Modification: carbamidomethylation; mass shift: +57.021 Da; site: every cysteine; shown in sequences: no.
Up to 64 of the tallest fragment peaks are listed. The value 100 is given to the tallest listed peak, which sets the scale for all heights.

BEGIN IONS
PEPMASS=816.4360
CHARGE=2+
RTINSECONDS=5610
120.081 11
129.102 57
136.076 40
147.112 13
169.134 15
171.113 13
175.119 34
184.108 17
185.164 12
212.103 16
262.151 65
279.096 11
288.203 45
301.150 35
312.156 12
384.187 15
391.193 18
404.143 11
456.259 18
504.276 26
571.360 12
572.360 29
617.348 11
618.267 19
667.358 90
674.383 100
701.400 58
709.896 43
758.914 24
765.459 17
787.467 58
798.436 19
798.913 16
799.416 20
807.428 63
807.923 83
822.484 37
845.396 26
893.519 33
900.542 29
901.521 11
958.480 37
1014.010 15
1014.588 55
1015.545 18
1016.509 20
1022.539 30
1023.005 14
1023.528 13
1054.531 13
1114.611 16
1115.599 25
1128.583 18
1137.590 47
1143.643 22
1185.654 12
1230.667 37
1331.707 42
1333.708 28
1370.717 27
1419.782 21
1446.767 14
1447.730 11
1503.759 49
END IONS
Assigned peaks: 175.119 -> y1, 262.151 -> y2, 391.193 -> y3, 504.276 -> y4, 674.383 -> y6, 787.467 -> y7, 900.542 -> y8, 1014.588 -> y9, 1143.643 -> y10, 1230.667 -> y11, 1331.707 -> y12, 1503.759 -> y14, 301.150 -> b3, 618.267 -> b6, 845.396 -> b8, 958.480 -> b9, 1128.583 -> b11, 1370.717 -> b13, 384.187 -> b4-H2O, 807.428 -> parent-H2O++, 807.923 -> parent-NH3++, 171.113 -> internal IG
Plausible peptides:
* KGDTSENLIGLLESR (confidence 99%)
Chemical formula: C68H118N20O26
Calculated mass: 1630.8526 Da
Precursor mass error: +3.0 ppm
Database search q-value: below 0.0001
Observed mass: 1630.857 Da
Residues whose order the peaks leave open: G2-D3, G10-L11

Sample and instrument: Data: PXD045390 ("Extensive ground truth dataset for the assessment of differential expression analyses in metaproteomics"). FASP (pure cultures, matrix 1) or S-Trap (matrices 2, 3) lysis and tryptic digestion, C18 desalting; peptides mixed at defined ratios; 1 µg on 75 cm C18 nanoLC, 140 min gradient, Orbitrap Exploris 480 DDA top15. Proteolytic enzyme: trypsin. Instrument: Orbitrap Exploris 480; fragmentation: HCD.